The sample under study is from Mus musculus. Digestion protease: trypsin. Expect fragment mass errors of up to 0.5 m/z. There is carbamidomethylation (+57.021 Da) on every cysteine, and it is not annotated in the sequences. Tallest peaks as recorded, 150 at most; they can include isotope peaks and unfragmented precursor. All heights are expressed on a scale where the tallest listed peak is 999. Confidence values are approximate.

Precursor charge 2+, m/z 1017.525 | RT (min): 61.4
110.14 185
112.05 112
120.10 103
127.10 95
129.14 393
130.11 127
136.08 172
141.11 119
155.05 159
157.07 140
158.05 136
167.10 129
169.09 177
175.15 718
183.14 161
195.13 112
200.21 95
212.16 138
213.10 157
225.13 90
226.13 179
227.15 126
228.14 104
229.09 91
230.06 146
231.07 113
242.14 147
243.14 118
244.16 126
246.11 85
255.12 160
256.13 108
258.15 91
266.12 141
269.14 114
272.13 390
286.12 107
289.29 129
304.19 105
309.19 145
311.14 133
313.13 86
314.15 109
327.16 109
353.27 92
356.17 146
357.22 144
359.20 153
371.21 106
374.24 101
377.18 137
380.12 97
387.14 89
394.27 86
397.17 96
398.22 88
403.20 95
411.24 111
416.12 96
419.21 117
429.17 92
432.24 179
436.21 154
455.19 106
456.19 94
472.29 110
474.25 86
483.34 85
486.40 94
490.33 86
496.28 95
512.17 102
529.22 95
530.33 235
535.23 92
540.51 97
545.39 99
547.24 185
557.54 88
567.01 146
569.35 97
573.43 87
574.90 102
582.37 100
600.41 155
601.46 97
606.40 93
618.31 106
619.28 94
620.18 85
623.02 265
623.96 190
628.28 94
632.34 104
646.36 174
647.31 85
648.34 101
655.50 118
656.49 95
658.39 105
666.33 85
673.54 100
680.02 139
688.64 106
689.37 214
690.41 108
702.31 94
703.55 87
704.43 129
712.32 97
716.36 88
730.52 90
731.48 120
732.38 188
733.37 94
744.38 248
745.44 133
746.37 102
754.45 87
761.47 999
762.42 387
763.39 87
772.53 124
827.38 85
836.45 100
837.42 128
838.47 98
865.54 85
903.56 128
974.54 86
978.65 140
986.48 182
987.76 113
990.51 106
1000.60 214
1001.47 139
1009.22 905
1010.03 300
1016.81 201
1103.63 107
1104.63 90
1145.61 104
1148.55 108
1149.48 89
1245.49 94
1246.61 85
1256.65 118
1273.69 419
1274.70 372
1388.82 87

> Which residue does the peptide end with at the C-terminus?
R, arginine.

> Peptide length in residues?
It contains 16 residues.

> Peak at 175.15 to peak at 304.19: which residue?
gap=129.04; residue=glutamate (E); residue mass=129.04

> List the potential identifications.
RDFKVDQEIMNIIQER (confidence 99%)

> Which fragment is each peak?
120.10 -> imm(F) | 129.14 -> a1 | 175.15 -> y1 | 244.16 -> a2 | 255.12 -> b2-17 | 272.13 -> b2 | 304.19 -> y2 | 419.21 -> b3 | 432.24 -> y3 | 529.22 -> b4-18 | 530.33 -> b4-17 | 545.39 -> y4 | 547.24 -> b4 | 646.36 -> b5 | 647.31 -> b5 13C | 658.39 -> y5 | 744.38 -> b6-17 or y12^2 | 754.45 -> y6-18 | 761.47 -> b6 | 762.42 -> b6 13C | 772.53 -> y6 | 903.56 -> y7 | 1145.61 -> y9 | 1256.65 -> y10-17 | 1273.69 -> y10 | 1274.70 -> y10 13C

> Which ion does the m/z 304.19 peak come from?
The peak at m/z 304.19 is assigned to y2, which represents the last 2 residues (ER), charge 1+.

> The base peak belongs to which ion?
Assignment for m/z 761.47: b6, i.e. the first 6 residues (RDFKVD), charge 1+.